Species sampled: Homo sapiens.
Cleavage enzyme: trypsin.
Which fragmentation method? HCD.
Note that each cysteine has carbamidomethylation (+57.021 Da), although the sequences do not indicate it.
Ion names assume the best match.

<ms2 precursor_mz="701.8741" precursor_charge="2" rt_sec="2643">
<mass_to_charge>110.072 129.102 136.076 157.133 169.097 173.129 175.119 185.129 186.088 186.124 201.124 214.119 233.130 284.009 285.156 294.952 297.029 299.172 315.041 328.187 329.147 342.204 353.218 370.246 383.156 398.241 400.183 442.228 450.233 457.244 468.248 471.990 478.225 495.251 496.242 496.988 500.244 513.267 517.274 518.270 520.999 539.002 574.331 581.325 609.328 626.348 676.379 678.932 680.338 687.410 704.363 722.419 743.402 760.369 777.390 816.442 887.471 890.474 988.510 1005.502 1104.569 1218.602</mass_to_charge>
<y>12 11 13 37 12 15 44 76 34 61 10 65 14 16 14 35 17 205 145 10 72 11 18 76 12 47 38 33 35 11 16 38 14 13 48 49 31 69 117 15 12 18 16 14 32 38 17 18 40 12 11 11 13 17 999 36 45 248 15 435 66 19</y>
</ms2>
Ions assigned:
* 777.390 = y7
* 1005.502 = y9
* 890.474 = y8
* 299.172 = b3
* 517.274 = y5
* 370.246 = a4
* 185.129 = b2
* 329.147 = internal-NVD
* 513.267 = b5
* 1104.569 = y10
* 214.119 = internal-NV
* 186.124 = internal-NV-CO
* 496.242 = b5-NH3
* 398.241 = b4
* 175.119 = y1
* 680.338 = y6
* 626.348 = b6
* 400.183 = internal-ANVD
* 157.133 = a2
* 186.088 = internal-AN
* 442.228 = internal-NVDL
* 609.328 = b6-NH3
* 500.244 = y5-NH3
* 1218.602 = y11
* 760.369 = y7-NH3
* 285.156 = internal-ANV
* 136.076 = immonium Y
* 169.097 = internal-PA
* 328.187 = internal-VDL
Top candidate: LANVDLPYPASSR (secure, 99%)
Modified residues: none; Elemental formula: C62H99N17O20; Precursor mass error: +6.0 ppm; Intensity explained: 80%; Bond coverage: 8 of 12; Protein match: Transcription factor IIIB 50 kDa subunit (BRF2, Q9HAW0); Residues: 253-265; Neutral mass: 1401.734 Da; Order taken from the database: L1-A2, P9-S12